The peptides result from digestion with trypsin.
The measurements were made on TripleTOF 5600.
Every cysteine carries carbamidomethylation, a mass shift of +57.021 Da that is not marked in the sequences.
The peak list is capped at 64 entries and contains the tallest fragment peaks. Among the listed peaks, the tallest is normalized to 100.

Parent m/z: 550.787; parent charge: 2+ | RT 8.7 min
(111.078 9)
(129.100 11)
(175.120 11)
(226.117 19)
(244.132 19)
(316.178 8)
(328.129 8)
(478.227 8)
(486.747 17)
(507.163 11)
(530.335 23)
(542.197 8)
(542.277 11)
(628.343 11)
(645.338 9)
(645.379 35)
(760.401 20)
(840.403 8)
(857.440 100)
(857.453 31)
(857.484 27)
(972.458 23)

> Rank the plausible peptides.
KDPDDKNIR
Certainty: near certain

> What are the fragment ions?
y1 175.120 | b2-H2O 226.117 | b2 244.132 | y8-NH3 2+ 478.227 | y8 2+ 486.747 | y4 530.335 | precursor-NH3 2+ 542.277 | y5-NH3 628.343 | y5 645.379 | y6 760.401 | y7 857.453